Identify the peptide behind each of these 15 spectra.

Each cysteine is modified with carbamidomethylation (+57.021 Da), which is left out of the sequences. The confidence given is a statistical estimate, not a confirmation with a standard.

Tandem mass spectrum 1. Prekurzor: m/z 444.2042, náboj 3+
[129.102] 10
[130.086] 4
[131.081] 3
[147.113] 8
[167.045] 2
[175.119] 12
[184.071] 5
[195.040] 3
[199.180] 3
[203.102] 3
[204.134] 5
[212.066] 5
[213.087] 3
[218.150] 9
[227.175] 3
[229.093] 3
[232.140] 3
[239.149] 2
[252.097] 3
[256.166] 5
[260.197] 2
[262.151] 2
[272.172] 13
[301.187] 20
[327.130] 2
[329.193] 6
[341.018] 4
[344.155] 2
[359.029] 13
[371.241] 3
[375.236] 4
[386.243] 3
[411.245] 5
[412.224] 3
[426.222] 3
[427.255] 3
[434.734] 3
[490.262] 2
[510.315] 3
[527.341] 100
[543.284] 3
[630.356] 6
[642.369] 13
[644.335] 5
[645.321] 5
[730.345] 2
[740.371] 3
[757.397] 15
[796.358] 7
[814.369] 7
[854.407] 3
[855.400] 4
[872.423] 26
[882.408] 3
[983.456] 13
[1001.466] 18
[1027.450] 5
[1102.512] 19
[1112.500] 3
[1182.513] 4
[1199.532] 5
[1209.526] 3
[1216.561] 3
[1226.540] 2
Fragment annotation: 175.119 (y1), 272.172 (y2), 527.341 (y4), 642.369 (y5), 757.397 (y6), 872.423 (y7), 1001.466 (y8), 1102.512 (y9), 1216.561 (y10), 229.093 (b2), 411.245 (y3-NH3), 510.315 (y4-NH3), 740.371 (y6-NH3), 854.407 (y7-H2O), 855.400 (y7-NH3), 983.456 (y8-H2O), 1199.532 (y10-NH3), 212.066 (b2-NH3)
Match: NNTEDDDVRPR, very high
Elemental formula: C51H83N19O23; Explained intensity: 56%; From protein: Probable ATP-dependent RNA helicase DDX10 (Ddx10, Q80Y44)

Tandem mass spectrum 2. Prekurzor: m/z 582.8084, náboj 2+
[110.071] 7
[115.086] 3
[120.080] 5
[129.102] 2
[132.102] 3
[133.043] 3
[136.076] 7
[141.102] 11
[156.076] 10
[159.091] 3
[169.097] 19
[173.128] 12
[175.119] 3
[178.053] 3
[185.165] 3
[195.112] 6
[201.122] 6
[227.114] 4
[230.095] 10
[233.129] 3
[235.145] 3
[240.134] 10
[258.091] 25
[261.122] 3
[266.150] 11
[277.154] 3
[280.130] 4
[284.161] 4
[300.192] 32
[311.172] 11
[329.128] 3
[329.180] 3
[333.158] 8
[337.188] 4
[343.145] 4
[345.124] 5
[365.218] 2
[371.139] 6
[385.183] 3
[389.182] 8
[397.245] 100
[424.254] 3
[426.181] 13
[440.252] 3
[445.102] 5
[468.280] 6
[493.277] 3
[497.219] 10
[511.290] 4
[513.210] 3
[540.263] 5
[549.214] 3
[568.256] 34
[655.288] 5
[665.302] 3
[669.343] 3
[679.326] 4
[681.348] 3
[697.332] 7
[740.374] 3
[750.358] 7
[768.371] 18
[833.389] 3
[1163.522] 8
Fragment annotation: 132.102 (y1), 300.192 (y3), 397.245 (y4), 468.280 (y5), 201.122 (b2), 697.332 (b7), 768.371 (b8), 679.326 (b7-H2O), 750.358 (b8-H2O), 173.128 (a2), 740.374 (a8), 240.134 (int PAA), 266.150 (int APP), 311.172 (int PAAA), 329.128 (int CPA), 337.188 (int AAPP), 345.124 (int SPC), 426.181 (int PCPA), 497.219 (int PCPAA), 568.256 (int PCPAAA), 133.043 (immonium C(cam))
Match: LSPCPAAAPPAL, high
Elemental formula: C52H85N13O15S; Explained intensity: 57%; From protein: Transducin beta-like protein 3 (Tbl3, Q8C4J7)

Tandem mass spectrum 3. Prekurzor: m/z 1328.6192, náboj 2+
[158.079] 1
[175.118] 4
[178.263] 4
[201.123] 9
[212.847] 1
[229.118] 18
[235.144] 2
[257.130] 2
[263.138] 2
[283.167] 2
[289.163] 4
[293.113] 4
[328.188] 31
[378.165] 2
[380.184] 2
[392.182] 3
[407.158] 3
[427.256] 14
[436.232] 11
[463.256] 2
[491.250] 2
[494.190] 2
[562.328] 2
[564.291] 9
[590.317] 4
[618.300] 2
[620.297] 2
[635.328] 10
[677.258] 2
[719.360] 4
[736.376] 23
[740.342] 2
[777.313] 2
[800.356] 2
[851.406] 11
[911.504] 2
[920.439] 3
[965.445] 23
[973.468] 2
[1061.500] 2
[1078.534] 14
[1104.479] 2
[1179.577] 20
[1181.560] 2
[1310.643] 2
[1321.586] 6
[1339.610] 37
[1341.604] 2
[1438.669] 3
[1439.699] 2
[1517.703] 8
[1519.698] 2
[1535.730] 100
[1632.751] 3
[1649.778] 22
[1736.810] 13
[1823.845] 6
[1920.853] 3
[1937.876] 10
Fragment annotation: 175.118 (y1), 289.163 (y2), 436.232 (y3), 564.291 (y4), 635.328 (y5), 736.376 (y6), 851.406 (y7), 965.445 (y8), 1078.534 (y9), 1179.577 (y10), 1339.610 (y11), 1438.669 (y12), 1535.730 (y13), 1649.778 (y14), 1736.810 (y15), 1823.845 (y16), 1937.876 (y17), 229.118 (b2), 328.188 (b3), 427.256 (b4), 590.317 (b5), 719.360 (b6), 920.439 (b8), 1920.853 (b17), 618.300 (y5-NH3), 1061.500 (y9-NH3), 1321.586 (y11-H2O), 1632.751 (y14-NH3), 1104.479 (b10-NH3), 201.123 (a2), 562.328 (a5), 235.144 (int VY-CO), 263.138 (int VY), 293.113 (int YE), 392.182 (int VYE), 407.158 (int YEN), 491.250 (int VVYE), 494.190 (int YENS)
Match: DLVVYENSSNPVCTLNDTAQFNR, very high
Elemental formula: C112H174N32O41S; Explained intensity: 90%; From protein: NF-kappa-B-repressing factor (Nkrf, Q8BY02)

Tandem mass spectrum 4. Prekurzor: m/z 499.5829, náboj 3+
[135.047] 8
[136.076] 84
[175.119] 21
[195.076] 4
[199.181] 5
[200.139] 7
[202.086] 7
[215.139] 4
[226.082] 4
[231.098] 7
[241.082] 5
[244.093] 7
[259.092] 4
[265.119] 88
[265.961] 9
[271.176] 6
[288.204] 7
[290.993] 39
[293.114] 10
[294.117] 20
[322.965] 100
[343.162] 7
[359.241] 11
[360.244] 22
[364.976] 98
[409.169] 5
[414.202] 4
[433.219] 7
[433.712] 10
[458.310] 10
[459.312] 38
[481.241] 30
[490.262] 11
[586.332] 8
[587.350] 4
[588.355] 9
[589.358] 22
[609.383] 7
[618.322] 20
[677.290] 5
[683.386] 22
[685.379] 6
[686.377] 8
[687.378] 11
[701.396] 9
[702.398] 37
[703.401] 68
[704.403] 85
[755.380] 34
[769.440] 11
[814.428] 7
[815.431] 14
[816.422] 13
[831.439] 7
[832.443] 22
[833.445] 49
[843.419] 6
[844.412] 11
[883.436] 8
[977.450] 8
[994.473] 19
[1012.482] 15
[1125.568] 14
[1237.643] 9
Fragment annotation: 175.119 (y1), 490.262 (y4), 618.322 (y5), 755.380 (y6), 883.436 (y7), 1012.482 (y8), 1125.568 (y9), 259.092 (b2), 433.219 (y7-H2O++), 433.712 (y7-NH3++), 994.473 (y8-H2O), 241.082 (b2-H2O), 231.098 (a2)
Match: EELLEQHQESVR, high
Elemental formula: C62H101N19O24; Explained intensity: 14%; From protein: URB2 ribosome biogenesis 2 homolog (S. cerevisiae) (Urb2, E9Q7L1)

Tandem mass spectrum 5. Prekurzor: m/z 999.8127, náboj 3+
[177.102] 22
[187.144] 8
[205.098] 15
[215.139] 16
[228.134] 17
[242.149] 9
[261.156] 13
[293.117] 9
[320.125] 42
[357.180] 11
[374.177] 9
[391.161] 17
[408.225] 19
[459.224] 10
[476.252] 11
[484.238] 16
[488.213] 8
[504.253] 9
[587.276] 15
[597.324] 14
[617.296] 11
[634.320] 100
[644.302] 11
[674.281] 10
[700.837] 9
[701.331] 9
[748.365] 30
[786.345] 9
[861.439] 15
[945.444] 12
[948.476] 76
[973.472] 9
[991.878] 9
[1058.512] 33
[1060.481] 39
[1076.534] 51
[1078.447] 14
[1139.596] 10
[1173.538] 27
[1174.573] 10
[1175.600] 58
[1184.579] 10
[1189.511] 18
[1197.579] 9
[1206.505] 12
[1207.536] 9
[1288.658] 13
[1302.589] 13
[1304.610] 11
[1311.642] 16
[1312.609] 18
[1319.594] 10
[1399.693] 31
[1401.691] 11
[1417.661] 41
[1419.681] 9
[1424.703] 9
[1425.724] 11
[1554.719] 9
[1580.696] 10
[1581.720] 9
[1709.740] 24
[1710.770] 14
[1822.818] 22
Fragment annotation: 261.156 (y2), 408.225 (y3), 634.320 (y5), 748.365 (y6), 861.439 (y7), 948.476 (y8), 1076.534 (y9), 1175.600 (y10), 973.472 (y16++), 205.098 (b2), 320.125 (b3), 391.161 (b4), 504.253 (b5), 1189.511 (b10), 1302.589 (b11), 1417.661 (b12), 1580.696 (b13), 1709.740 (b14), 1822.818 (b15), 617.296 (y5-NH3), 1058.512 (y9-H2O), 1174.573 (y19-H2O++), 1060.481 (b18-NH3++), 1173.538 (b20-H2O++), 177.102 (a2), 476.252 (a5), 228.134 (int VQ), 242.149 (int LQ), 488.213 (int NPEF)
Match: GFDALQYQEHLDYEIVQSLNPEFNK, very high
Elemental formula: C136H197N33O44; Explained intensity: 65%; From protein: RNA cytidine acetyltransferase (Nat10, Q8K224)

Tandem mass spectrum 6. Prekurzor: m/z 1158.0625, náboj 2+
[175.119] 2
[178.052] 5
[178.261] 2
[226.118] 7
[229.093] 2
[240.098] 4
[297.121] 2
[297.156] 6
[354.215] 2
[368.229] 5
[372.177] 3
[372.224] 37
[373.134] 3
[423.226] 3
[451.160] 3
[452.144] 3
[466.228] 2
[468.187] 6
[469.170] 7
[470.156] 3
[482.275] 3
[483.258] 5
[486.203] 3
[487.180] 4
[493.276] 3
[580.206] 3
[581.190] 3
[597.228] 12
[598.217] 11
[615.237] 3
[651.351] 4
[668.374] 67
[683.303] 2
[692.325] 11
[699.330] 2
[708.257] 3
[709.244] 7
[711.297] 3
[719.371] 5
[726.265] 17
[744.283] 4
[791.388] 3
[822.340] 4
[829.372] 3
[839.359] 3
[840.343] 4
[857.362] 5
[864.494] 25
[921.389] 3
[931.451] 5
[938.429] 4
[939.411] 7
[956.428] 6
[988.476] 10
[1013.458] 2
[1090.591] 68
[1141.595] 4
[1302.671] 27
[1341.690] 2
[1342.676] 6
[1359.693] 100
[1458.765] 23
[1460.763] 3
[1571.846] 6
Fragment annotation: 372.224 (y3), 668.374 (y6), 864.494 (y8), 1090.591 (y10), 1302.671 (y12), 1359.693 (y13), 1458.765 (y14), 1571.846 (y15), 615.237 (b6), 744.283 (b7), 857.362 (b8), 956.428 (b9), 1013.458 (b10), 354.215 (y3-H2O), 482.275 (y4-H2O), 483.258 (y4-NH3), 651.351 (y6-NH3), 1341.690 (y13-H2O), 1342.676 (y13-NH3), 240.098 (b2-H2O), 297.121 (b3-H2O), 468.187 (b5-H2O), 469.170 (b5-NH3), 597.228 (b6-H2O), 598.217 (b6-NH3), 726.265 (b7-H2O), 839.359 (b8-H2O), 840.343 (b8-NH3), 938.429 (b9-H2O), 939.411 (b9-NH3), 829.372 (a8), 226.118 (int QP), 229.093 (int GGN), 297.156 (int PAQ), 372.177 (int EEL), 373.134 (int NEE), 423.226 (int PEPV), 493.276 (int PVPAQ)
Match: EQGGNEELVGPDPEPVPAQPQK, high
Elemental formula: C99H155N27O37; Explained intensity: 83%

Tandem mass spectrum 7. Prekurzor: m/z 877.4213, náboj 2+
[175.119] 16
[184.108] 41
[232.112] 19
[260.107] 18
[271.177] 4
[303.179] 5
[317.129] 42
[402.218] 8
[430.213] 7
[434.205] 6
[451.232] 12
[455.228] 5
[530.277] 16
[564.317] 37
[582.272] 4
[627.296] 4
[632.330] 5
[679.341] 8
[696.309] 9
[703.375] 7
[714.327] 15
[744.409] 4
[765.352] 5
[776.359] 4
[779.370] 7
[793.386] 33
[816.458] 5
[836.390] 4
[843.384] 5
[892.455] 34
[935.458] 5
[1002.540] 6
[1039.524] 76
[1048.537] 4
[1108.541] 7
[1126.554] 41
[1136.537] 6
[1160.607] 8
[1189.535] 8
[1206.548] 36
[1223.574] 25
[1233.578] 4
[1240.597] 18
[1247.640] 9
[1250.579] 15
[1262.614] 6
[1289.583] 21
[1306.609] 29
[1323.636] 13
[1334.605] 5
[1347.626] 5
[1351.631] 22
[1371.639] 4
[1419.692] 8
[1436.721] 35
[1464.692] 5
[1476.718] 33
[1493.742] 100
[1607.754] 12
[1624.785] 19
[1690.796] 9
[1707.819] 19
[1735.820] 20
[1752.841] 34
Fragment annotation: 175.119 (y1), 303.179 (y2), 703.375 (y6), 816.458 (y7), 1002.540 (y8), 1160.607 (y10), 1247.640 (y11), 1464.692 (y13)
Match: AAFGCSGTWLATVEQR, high
Elemental formula: C76H116N22O24S; Explained intensity: 6%; From protein: WD repeat-containing protein 75 (Wdr75, Q3U821)

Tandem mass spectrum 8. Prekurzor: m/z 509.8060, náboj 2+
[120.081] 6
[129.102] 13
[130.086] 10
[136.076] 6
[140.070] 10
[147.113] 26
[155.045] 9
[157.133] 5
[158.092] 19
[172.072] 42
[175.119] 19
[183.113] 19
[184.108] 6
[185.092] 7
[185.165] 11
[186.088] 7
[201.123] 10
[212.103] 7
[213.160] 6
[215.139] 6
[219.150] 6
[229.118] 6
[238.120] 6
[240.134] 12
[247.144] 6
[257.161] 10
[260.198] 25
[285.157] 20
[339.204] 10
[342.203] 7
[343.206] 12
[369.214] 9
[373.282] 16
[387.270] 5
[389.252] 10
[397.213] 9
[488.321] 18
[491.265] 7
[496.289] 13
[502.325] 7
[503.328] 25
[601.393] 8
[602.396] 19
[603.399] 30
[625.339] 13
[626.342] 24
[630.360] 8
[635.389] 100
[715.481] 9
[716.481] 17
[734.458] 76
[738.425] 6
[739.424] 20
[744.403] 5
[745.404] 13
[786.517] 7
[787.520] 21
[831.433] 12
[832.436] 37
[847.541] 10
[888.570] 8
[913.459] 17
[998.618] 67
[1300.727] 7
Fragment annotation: 175.119 (y1), 389.252 (y3), 488.321 (y4), 635.389 (y5), 734.458 (y6), 847.541 (y7), 172.072 (b2), 285.157 (b3), 630.360 (b6), 158.092 (y1-NH3), 155.045 (b2-NH3), 257.161 (a3), 120.081 (immonium F)
Match: GNIVFVTLR, very high
Elemental formula: C47H79N13O12; Explained intensity: 34%; From protein: WD repeat-containing protein 3 (Wdr3, Q8BHB4)

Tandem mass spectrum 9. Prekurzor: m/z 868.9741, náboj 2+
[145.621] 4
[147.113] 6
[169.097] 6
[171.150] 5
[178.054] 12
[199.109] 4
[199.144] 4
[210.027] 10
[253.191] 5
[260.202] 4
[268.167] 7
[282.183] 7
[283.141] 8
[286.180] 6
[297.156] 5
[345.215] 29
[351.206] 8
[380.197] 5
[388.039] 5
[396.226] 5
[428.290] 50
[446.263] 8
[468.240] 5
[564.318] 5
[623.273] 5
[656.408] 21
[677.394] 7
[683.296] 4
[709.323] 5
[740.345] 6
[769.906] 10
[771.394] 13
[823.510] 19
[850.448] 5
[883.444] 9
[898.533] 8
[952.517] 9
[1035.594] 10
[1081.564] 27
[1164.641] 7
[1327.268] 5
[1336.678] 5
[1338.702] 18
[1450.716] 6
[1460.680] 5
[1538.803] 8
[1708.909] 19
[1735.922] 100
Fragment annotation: 147.113 (y1), 345.215 (y3), 446.263 (y4), 656.408 (y6), 898.533 (y8), 1035.594 (y9), 1164.641 (y10), 1338.702 (y12), 1538.803 (y14), 769.906 (y14++), 199.144 (b2), 286.180 (b3), 952.517 (b9), 1081.564 (b10), 268.167 (b3-H2O), 171.150 (a2), 380.197 (int EHL)
Match: VVSISSEHLEPITPTK, very high
Elemental formula: C77H129N19O26; Explained intensity: 35%; From protein: Transcription elongation factor SPT5 (Supt5h, O55201)

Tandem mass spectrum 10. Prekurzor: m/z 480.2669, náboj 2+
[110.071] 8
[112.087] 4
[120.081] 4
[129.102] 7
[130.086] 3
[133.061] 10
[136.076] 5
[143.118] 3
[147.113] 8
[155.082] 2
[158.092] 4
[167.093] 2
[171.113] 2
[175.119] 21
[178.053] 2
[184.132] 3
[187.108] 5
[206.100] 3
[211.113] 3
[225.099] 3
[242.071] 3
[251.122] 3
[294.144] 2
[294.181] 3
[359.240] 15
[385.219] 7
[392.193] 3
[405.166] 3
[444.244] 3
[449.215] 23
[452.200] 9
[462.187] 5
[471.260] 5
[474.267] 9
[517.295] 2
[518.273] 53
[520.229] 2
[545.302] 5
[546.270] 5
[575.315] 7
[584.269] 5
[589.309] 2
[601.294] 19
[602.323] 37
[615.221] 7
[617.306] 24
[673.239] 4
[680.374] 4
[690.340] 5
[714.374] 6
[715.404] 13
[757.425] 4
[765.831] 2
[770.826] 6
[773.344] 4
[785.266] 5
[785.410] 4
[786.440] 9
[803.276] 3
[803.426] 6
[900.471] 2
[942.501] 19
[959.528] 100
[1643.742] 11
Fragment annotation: 175.119 (y1), 359.240 (y3), 474.267 (y4), 575.315 (y5), 690.340 (y6), 803.426 (y7), 385.219 (b3), 601.294 (b5), 714.374 (b6), 785.410 (b7), 158.092 (y1-NH3), 584.269 (b5-NH3), 757.425 (a7), 471.260 (p-H2O++), 959.528 (p), 112.087 (immonium R-NH3)
Match: RLDTDLAR, very high
Elemental formula: C39H70N14O14; Explained intensity: 39%; From protein: Inhibitor of growth protein 4 (Ing4, Q8C0D7)

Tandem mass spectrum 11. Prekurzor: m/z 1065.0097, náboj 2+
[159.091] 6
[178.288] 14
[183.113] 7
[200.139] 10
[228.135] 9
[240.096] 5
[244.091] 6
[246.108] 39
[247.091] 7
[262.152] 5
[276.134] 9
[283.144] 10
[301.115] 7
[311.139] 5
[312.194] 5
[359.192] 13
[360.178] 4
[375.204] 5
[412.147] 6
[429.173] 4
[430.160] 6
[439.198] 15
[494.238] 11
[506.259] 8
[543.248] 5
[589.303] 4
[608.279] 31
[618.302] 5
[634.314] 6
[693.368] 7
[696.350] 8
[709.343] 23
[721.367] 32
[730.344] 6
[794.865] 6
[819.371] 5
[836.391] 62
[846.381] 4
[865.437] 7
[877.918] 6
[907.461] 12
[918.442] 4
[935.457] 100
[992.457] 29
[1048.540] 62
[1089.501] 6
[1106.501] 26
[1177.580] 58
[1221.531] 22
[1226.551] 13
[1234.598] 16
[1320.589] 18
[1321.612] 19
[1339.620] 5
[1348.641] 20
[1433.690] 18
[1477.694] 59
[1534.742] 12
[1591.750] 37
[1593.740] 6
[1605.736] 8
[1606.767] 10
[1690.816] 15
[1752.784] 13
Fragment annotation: 262.152 (y2), 709.343 (y5), 992.457 (y8), 1106.501 (y9), 1221.531 (y10), 1320.589 (y11), 1433.690 (y12), 1534.742 (y13), 1591.750 (y14), 1690.816 (y15), 311.139 (b2), 439.198 (b3), 1234.598 (b11), 283.144 (a2), 375.204 (int FQV)
Match: YFQVGTIVDNPADFYHSR, very high
Elemental formula: C98H137N25O29; Explained intensity: 25%; From protein: Deoxynucleotidyltransferase terminal-interacting protein 2 (Dnttip2, Q8R2M2)

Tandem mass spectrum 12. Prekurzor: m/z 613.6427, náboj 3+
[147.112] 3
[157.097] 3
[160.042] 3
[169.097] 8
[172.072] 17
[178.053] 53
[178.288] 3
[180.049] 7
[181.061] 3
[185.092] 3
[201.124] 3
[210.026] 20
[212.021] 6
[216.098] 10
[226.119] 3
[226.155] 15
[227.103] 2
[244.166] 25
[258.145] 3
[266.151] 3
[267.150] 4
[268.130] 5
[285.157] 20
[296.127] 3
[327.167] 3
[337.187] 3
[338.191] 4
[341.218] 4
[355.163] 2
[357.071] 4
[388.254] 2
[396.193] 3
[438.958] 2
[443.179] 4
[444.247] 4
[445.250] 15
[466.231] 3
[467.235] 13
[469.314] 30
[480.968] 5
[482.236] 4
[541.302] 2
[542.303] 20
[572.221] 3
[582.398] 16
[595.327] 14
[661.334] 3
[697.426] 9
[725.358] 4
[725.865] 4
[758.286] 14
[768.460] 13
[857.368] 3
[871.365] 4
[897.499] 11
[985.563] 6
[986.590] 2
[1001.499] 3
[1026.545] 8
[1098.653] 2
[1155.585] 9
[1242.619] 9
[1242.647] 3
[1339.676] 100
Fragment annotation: 147.112 (y1), 244.166 (y2), 469.314 (y4), 582.398 (y5), 697.426 (y6), 768.460 (y7), 897.499 (y8), 1026.545 (y9), 1155.585 (y10), 1242.619 (y11), 1339.676 (y12), 172.072 (b2), 285.157 (b3), 226.155 (y2-H2O), 661.334 (y12-H2O++), 725.358 (y13-H2O++), 725.865 (y13-NH3++), 268.130 (b3-NH3), 355.163 (b4-NH3), 482.236 (b5-H2O), 157.097 (int PS-CO), 185.092 (int PS), 201.124 (int LS), 216.098 (int SQ), 226.119 (int QP), 258.145 (int GLS), 443.179 (int PSEE), 572.221 (int PSEEE)
Match: NGLSQPSEEEADIPKPK, very high
Elemental formula: C78H127N21O30; Explained intensity: 57%; From protein: Nucleolar RNA helicase 2 (Ddx21, Q9JIK5)

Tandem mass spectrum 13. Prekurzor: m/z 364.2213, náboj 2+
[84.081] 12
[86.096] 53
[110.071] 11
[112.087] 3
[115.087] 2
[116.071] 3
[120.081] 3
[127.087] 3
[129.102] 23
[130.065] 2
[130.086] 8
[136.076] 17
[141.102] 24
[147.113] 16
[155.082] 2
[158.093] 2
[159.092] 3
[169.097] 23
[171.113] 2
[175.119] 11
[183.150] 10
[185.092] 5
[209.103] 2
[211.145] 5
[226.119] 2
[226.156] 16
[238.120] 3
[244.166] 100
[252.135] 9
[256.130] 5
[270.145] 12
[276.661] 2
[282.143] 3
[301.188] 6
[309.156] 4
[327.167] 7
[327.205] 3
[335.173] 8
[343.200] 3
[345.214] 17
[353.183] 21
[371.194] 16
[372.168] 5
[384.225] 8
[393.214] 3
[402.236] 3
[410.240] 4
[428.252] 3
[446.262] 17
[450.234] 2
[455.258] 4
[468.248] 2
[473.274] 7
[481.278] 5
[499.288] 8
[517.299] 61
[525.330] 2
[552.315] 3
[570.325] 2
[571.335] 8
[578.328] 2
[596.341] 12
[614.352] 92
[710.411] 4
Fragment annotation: 147.113 (y1), 244.166 (y2), 345.214 (y3), 446.262 (y4), 517.299 (y5), 614.352 (y6), 211.145 (b2), 129.102 (y1-H2O), 130.086 (y1-NH3), 226.156 (y2-H2O), 327.205 (y3-H2O), 428.252 (y4-H2O), 499.288 (y5-H2O), 596.341 (y6-H2O), 183.150 (a2), 141.102 (int PA-CO), 169.097 (int PA), 252.135 (int PAT-H2O), 270.145 (int PAT), 371.194 (int PATT), 468.248 (int PATTP), 84.081 (immonium K-NH3), 86.096 (immonium L/I)
Match: LPATTPK, very high
Elemental formula: C33H58N8O10; Explained intensity: 73%; From protein: Ribosomal RNA processing protein 1 homolog B (Rrp1b, Q91YK2)

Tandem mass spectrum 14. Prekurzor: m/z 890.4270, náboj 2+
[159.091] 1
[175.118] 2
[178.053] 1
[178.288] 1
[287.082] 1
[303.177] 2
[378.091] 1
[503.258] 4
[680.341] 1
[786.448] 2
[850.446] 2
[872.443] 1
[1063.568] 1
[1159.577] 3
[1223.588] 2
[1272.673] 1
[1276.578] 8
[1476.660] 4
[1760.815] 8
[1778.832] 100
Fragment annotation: 175.118 (y1), 680.341 (y6), 850.446 (y8), 1223.588 (y11), 786.448 (y8-CH4SO), 1272.673 (y12-CH4SO), 159.091 (immonium W)
Match: QEWICNVGISM[Oxidation]GLTR, high
Elemental formula: C75H122N22O24S2; Explained intensity: 8%; From protein: Guanine nucleotide-binding protein-like 3 (Gnl3, Q8CI11)

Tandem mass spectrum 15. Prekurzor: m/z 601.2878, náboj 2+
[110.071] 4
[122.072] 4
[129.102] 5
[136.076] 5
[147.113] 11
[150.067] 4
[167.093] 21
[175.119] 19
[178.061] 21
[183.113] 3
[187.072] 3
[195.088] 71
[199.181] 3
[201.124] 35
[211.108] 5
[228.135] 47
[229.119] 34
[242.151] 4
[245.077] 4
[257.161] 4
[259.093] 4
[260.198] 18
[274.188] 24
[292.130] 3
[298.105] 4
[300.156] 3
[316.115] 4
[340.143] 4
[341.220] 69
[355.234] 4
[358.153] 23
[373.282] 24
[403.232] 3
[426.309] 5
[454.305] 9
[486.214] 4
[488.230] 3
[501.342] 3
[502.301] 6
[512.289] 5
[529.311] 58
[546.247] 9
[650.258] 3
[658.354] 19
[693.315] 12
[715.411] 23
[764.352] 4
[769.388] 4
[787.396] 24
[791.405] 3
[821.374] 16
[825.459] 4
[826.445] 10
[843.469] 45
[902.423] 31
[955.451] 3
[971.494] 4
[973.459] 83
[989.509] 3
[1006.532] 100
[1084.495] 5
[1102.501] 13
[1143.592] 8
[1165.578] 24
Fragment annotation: 175.119 (y1), 274.188 (y2), 529.311 (y5), 658.354 (y6), 787.396 (y7), 902.423 (y8), 973.459 (y9), 1102.501 (y10), 229.119 (b2), 300.156 (b3), 257.161 (y2-NH3), 512.289 (y5-NH3), 769.388 (y7-H2O), 955.451 (y9-H2O), 1084.495 (y10-H2O), 211.108 (b2-H2O), 201.124 (a2), 298.105 (int EAD-H2O), 316.115 (int EAD)
Match: VEADEEPSAVR, very high
Elemental formula: C49H80N14O21; Explained intensity: 36%; From protein: Proliferation marker protein Ki-67 (Mki67, E9PVX6)

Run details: This sample is of Mus musculus origin. Enzymatic digestion was performed using trypsin. The measurements were made on Orbitrap Fusion Lumos. The software merged each recognised isotope cluster into one peak at charge 1.